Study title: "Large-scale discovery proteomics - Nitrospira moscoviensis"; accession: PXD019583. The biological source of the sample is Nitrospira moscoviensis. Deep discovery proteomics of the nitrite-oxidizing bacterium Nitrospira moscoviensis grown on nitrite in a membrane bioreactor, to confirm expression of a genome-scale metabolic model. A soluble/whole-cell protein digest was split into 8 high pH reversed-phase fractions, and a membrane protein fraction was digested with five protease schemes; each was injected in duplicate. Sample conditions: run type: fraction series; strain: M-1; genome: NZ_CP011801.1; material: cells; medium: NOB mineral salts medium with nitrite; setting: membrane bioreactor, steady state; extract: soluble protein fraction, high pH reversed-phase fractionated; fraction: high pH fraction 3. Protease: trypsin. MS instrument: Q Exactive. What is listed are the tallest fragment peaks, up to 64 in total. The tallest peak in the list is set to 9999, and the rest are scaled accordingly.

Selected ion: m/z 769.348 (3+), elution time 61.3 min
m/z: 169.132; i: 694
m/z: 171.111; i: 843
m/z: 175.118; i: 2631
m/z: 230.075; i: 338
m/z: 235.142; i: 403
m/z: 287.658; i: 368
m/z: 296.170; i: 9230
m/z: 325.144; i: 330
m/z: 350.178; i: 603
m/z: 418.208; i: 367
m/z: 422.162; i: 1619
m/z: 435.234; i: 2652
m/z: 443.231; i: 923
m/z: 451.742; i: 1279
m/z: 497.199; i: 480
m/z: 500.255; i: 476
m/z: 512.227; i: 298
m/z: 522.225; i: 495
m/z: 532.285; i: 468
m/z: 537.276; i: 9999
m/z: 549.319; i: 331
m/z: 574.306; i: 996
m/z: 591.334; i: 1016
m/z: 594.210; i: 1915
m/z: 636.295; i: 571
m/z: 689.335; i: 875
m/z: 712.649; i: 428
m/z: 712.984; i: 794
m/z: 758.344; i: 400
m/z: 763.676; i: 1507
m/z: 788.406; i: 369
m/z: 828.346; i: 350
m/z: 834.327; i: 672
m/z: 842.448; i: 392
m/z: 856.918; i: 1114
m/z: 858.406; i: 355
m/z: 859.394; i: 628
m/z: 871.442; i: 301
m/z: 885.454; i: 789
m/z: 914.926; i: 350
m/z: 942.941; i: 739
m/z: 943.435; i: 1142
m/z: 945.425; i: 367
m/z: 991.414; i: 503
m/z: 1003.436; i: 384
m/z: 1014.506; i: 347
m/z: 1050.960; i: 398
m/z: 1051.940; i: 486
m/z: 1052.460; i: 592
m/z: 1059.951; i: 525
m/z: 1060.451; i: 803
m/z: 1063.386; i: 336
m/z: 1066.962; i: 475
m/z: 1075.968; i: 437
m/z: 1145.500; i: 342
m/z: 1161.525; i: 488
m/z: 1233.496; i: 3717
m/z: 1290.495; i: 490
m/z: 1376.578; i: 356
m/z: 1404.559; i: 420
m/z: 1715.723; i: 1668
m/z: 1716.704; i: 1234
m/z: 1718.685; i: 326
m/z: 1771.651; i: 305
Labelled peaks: y1 = 175.12; y3 = 435.23; y4 = 591.33; y4(2+) = 296.17; y7(2+) = 451.74; y9(2+) = 537.28; y14(2+) = 856.92; y16(2+) = 942.94; y18(3+) = 712.65; b2 = 171.11; b4 = 422.16; b6 = 594.21; b11 = 1233.50; b13 = 1404.56; y3-17 = 418.21; y4-17 = 574.31; y4-17(2+) = 287.66; y5-17 = 689.34; y6-17 = 788.41; y7-17 = 885.45; y7-17(2+) = 443.23; y8-17(2+) = 500.26; y18-17(2+) = 1059.95; p-17(3+) = 763.68; y18(3+) 13C = 712.98; y16(2+) 13C = 943.44; y18-17(2+) 13C = 1060.45
Call: GINDGDYVYVDGNPVDRPYR, carrying a sodium ion in place of a proton (+21.982 Da) at an undetermined site
Confidence in the match: possible, 40%
Observed mass: 2305.022 Da